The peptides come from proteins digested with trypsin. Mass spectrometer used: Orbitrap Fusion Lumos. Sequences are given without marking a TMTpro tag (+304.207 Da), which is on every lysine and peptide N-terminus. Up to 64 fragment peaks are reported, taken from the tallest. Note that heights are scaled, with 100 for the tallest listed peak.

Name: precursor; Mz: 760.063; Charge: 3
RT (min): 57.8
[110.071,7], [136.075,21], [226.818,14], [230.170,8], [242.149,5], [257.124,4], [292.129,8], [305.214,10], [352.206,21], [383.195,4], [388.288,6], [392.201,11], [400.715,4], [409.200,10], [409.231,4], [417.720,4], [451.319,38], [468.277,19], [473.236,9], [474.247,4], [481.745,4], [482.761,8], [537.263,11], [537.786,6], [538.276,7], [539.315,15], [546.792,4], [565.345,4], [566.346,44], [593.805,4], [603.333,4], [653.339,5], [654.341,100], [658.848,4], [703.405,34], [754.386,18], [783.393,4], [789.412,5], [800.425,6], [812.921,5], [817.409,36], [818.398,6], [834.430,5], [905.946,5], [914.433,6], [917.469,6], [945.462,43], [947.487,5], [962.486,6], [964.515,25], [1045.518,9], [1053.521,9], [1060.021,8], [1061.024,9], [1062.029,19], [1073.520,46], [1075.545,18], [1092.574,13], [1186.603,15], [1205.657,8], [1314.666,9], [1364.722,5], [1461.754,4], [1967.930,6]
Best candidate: YADYQQIQFNHDK (prob. 99%)
Modifications: only the fixed ones; Molecular formula: C91[13C]14H154N22[15N]4O30; Intensity explained: 78%; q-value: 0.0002
Fragment assignments:
[110.071,7] = Imm-H, [136.075,21] = Imm-Y, [226.818,14] = unassigned, [230.170,8] = unassigned, [242.149,5] = int QI, [257.124,4] = int QQ, [292.129,8] = int YQ, [305.214,10] = cleaved tag, [352.206,21] = y3(2+), [383.195,4] = unassigned, [388.288,6] = unassigned, [392.201,11] = unassigned, [400.715,4] = y4-17(2+), [409.200,10] = unassigned, [409.231,4] = y4(2+), [417.720,4] = unassigned, [451.319,38] = y1, [468.277,19] = b1, [473.236,9] = unassigned, [474.247,4] = y5-17(2+), [481.745,4] = unassigned, [482.761,8] = y5(2+), [537.263,11] = unassigned, [537.786,6] = y6-18(2+), [538.276,7] = y6-17(2+), [539.315,15] = b2, [546.792,4] = y6(2+), [565.345,4] = unassigned, [566.346,44] = y2, [593.805,4] = unassigned, [603.333,4] = y7(2+), [653.339,5] = unassigned, [654.341,100] = b3, [658.848,4] = y8-17(2+), [703.405,34] = y3, [754.386,18] = prec-17(3+), [783.393,4] = unassigned, [789.412,5] = a4, [800.425,6] = y4-17, [812.921,5] = y10(2+), [817.409,36] = b4, [818.398,6] = unassigned, [834.430,5] = unassigned, [905.946,5] = y12(2+), [914.433,6] = b12(2+), [917.469,6] = a5, [945.462,43] = b5, [947.487,5] = y5-17, [962.486,6] = unassigned, [964.515,25] = y5, [1045.518,9] = unassigned, [1053.521,9] = unassigned, [1060.021,8] = unassigned, [1061.024,9] = unassigned, [1062.029,19] = unassigned, [1073.520,46] = b6, [1075.545,18] = y6-17, [1092.574,13] = y6, [1186.603,15] = b7, [1205.657,8] = y7, [1314.666,9] = b8, [1364.722,5] = unassigned, [1461.754,4] = unassigned, [1967.930,6] = unassigned